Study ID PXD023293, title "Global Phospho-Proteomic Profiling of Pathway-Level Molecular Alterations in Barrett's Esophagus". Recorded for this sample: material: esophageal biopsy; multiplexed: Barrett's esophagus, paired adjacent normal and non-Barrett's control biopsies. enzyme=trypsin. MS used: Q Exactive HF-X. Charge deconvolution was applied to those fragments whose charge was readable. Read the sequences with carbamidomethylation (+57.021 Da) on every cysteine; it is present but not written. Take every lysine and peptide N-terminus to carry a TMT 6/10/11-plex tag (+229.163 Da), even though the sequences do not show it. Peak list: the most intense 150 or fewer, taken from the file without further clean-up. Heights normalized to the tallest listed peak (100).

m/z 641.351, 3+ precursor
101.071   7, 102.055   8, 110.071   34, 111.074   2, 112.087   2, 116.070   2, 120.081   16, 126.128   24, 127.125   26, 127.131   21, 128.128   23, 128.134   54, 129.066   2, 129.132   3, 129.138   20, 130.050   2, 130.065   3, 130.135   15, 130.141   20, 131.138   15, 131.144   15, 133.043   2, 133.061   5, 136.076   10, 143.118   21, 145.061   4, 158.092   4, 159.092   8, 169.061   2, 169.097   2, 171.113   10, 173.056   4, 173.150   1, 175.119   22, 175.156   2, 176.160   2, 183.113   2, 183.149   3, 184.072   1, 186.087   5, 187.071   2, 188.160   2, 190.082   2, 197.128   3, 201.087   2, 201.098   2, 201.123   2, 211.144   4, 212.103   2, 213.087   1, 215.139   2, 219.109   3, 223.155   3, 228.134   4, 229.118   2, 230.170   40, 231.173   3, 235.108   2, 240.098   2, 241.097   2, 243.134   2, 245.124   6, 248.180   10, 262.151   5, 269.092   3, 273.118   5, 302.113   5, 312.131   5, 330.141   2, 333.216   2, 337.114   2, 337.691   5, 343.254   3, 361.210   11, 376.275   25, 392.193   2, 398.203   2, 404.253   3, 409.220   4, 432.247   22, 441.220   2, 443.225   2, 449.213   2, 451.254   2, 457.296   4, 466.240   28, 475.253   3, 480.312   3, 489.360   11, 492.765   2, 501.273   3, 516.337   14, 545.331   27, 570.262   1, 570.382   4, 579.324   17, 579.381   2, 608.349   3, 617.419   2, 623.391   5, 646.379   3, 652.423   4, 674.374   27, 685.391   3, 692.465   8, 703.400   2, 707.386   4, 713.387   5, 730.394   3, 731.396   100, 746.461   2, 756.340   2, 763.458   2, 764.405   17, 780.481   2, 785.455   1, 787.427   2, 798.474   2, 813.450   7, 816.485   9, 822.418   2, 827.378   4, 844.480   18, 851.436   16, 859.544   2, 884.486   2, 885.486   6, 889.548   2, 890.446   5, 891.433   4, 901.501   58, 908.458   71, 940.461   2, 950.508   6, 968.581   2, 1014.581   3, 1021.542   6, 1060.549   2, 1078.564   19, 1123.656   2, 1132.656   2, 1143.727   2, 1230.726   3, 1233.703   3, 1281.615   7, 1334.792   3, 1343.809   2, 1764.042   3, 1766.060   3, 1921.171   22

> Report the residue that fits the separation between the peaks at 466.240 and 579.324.
Gap: 113.084 | Match: leucine or isoleucine (L/I) | Residue mass: 113.084

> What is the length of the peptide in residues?
Residue count: 17.

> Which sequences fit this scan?
MALEGIGIGSGQLGFSR, probability 99%

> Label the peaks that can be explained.
y1 +R	175.119
y2 +S	262.151
y3 +F	409.220
y4 +G	466.240
y5 +L	579.324
y6 +Q	707.386
y7 +G	764.405
y8 +S	851.436
y9 +G	908.458
y10 +I	1021.542
y11 +G	1078.564
b1 +M	361.210
b2 +A	432.247
b3 +L	545.331
b4 +E	674.374
b5 +G	731.396
b6 +I	844.480
b7 +G	901.501
b8 +I	1014.581
y1-NH3	158.092
y2-NH3	245.124
y3-NH3	392.193
y4-NH3	449.213
y9-H2O	890.446
y9-NH3	891.433
y11-H2O	1060.549
b5-H2O	713.387
a1	333.216
a2	404.253
a4	646.379
a5	703.400
a6	816.485
internal GI-CO	143.118
internal GS	145.061
internal EG-H2O	169.061
internal GI	171.113
internal GQ	186.087
internal EG	187.071
internal LE-CO	215.139
internal GIG	228.134
internal FS	235.108
internal LE	243.134
internal SGQ	273.118
internal GSGQ	330.141
Q immonium	101.071
E immonium	102.055
R-NH3 immonium	112.087
F immonium	120.081
intact tag	230.170
tag reporter	126.128
tag reporter	127.125
tag reporter	127.131
tag reporter	128.128
tag reporter	128.134
tag reporter	129.132
tag reporter	129.138
tag reporter	130.135
tag reporter	130.141
tag reporter	131.138
tag reporter	131.144
intact tag 13C	231.173

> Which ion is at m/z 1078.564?
The ion observed at m/z 1078.564 is y11. It represents the last 11 residues (GIGSGQLGFSR), charge 1+.

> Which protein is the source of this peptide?
Epsin-3 (EPN3, Q9H201), residues 154 to 170.